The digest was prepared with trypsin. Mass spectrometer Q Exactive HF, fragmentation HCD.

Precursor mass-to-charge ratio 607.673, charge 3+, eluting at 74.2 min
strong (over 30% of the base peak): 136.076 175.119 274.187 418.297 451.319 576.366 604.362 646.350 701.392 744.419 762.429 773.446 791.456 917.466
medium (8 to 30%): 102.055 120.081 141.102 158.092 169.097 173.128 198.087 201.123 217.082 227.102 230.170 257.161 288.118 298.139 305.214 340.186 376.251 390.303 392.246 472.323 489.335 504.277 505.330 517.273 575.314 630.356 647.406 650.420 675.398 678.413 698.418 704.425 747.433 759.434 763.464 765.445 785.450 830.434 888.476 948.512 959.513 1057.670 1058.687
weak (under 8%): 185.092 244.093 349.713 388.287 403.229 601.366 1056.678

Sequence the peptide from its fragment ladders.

The precursor ion (m/z 607.673, charge 3+) has a neutral mass of 1819.997 Da.

Reading from the C-terminal end, the y series starts at water plus a proton (19.018):
y1 175.119: +156.101 = R
y2 274.187: +99.068 = V
y3 403.229: +129.042 = E
y4 517.273: +114.044 = N
y5 630.356: +113.083 = L/I
y6 701.392: +71.036 = A
y7 830.434: +129.042 = E
y8 917.466: +87.032 = S
Remaining mass between the last y ion and MH+: 903.54 = an unread stretch

b series, read from the N-terminus, starting from a proton (1.007):
b1 392.246: +391.239 = S with the terminal +304.21
b2 505.330: +113.084 = L/I
b3 576.366: +71.036 = A
b4 647.406: +71.040 = A
b5 704.425: +57.019 = G
b6 791.456: +87.031 = S

Joining the ladders at b 791.456 and y 917.466: 113.09 = L/I

Matched to [+304.2071]-SLAAGSISEAINEVR, 1819.996 Da calc. The steps do not tell L from I, so the letters chosen there are not shown by the ladders.

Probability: 99%
Assignments: {"102.055": "imm E", "158.092": "y1-NH3", "175.119": "y1", "257.161": "y2-NH3", "274.187": "y2", "288.118": "internal SEA", "305.214": "whole tag", "392.246": "b1", "403.229": "y3", "505.330": "b2", "517.273": "y4", "576.366": "b3", "630.356": "y5", "647.406": "b4", "701.392": "y6", "704.425": "b5", "763.464": "a6", "773.446": "b6-H2O", "791.456": "b6", "830.434": "y7", "917.466": "y8"}